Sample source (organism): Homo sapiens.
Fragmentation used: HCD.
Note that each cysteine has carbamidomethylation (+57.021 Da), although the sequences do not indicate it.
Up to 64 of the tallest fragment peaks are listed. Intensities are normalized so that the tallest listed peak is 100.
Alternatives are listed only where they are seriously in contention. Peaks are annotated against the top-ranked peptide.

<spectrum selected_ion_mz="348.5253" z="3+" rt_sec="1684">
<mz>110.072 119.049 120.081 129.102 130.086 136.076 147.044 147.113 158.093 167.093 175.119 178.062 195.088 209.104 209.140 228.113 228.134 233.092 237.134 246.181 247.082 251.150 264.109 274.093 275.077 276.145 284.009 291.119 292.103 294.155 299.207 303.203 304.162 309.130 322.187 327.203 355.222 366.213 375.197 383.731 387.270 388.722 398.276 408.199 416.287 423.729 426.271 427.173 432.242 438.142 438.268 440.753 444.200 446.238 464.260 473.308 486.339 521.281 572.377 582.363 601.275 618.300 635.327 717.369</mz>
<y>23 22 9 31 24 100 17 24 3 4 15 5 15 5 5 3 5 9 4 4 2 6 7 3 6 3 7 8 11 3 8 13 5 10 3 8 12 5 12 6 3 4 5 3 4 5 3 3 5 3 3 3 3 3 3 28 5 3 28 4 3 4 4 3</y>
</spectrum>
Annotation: 147.113 y1 +K | 246.181 y2 +V | 303.203 y3 +G | 416.287 y4 +L | 473.308 y5 +G | 572.377 y6 +V | 355.222 y7++ +H | 383.731 y8++ +G | 440.753 y9++ +N | 129.102 y1-H2O | 130.086 y1-NH3 | 398.276 y4-H2O | 432.242 y9-NH3++ | 167.093 internal GH-CO | 195.088 internal GH | 209.140 internal HV-CO | 228.134 internal GLG | 237.134 internal HV | 294.155 internal GHV | 309.130 internal NGH | 327.203 internal VGLG | 408.199 internal NGHV | 110.072 imm H | 136.076 imm Y
Suggested sequence: YNGHVGLGVK (99%)
Chemical formula: C47H74N14O13
Matched intensity: 61%
Cleavages seen: 9 of 9
Protein's organism: Homo sapiens
Observed mass: 1042.554 Da
Stretches of unproven order: none